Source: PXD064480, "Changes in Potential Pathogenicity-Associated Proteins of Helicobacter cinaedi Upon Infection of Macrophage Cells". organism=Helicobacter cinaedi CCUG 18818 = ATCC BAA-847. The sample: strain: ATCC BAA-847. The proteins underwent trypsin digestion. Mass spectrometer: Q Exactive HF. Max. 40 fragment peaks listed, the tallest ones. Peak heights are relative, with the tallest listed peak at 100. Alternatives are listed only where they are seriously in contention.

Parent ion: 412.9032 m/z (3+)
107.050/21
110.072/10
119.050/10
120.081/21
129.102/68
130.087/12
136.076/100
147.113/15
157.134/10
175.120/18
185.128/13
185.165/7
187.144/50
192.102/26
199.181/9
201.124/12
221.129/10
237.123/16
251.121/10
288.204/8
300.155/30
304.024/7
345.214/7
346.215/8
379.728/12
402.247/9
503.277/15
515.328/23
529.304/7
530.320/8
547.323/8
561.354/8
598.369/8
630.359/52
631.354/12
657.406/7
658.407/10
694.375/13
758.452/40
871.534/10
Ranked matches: {"YTTLKDLNLR": 0.99}
Modifications: none; Chemical formula: C55H93N15O17; Monoisotopic mass: 1235.6874 Da; Bonds covered: 7 of 9; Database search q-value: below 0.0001; Protein's organism: Helicobacter cinaedi; Precursor neutral mass: 1235.688 Da
Annotated peaks:
Imm-Y	136.076
y5	630.359
y6	758.452
y4	515.328
y1	175.120
a2	237.123
y6++	379.728
y7	871.534
y3	402.247
y2	288.204